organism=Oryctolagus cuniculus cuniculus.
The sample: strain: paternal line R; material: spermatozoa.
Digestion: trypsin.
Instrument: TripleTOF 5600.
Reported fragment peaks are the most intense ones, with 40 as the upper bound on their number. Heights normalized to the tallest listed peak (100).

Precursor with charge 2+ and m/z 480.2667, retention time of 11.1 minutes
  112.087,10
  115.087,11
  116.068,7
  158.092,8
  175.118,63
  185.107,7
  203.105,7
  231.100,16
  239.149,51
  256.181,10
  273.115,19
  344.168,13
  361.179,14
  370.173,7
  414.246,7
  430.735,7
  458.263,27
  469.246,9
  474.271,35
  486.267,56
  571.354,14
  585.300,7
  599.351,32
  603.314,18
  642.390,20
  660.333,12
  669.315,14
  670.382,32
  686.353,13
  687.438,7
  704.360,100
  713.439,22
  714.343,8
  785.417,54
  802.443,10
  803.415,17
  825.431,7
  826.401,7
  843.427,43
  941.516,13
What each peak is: immonium R-NH3 (112.087) | y1-NH3 (158.092) | y1 (175.118) | int(TE-CO) (203.105) | int(TE) (231.100) | b2-NH3 (239.149) | b2 (256.181) | y2-NH3 (273.115) | y6-NH3++ (344.168) | y3 (361.179) | y7++ (430.735) | b4-NH3 (469.246) | y4 (474.271) | b4 (486.267) | a5 (571.354) | y5-H2O (585.300) | b5 (599.351) | y5 (603.314) | b6 (670.382) | y6-H2O (686.353) | y6 (704.360) | b7 (785.417) | y7-NH3 (843.427)
Top candidate: VRTELADR 0.99
Mods: none
Calculated mass: 958.5196 Da
Error: -0.8 ppm
Matched intensity: 75%
Bonds covered: 7 of 7
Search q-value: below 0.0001
Protein: Myosin-9 (MYH9, G1SL68)
Species: Oryctolagus cuniculus